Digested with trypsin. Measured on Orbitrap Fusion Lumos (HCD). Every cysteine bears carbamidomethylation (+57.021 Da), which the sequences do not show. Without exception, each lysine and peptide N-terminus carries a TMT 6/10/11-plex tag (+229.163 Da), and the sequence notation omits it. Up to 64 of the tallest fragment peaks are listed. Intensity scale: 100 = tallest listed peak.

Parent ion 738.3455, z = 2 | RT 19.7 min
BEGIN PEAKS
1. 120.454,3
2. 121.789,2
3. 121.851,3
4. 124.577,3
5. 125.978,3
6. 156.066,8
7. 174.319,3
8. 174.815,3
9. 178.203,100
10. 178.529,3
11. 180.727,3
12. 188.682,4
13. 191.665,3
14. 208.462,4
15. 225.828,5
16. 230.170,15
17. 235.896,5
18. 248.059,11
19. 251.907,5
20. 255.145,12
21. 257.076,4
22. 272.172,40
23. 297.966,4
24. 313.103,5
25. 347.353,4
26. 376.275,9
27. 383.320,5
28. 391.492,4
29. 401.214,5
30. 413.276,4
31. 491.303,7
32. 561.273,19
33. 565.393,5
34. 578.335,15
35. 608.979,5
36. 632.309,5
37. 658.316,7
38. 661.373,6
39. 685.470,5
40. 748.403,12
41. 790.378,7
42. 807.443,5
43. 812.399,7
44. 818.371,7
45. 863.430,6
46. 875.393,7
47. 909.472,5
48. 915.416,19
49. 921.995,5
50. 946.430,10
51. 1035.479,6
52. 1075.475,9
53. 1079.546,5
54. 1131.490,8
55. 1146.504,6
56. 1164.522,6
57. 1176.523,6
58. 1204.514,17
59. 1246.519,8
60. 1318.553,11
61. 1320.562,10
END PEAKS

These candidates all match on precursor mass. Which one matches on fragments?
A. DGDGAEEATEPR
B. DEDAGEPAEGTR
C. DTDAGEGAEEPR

Candidate C: DTDAGEGAEEPR. Ion matches (b and y): 5 for A, 1 for B and 12 for C.

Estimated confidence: confident, 99%
What each peak is:
272.172  y2
401.214  y3
658.316  y6
915.416  y9
1131.490  y11
561.273  b3
632.309  b4
818.371  b6
875.393  b7
946.430  b8
1075.475  b9
1204.514  b10
255.145  y2-17
790.378  a6
1176.523  a10
230.170  whole tag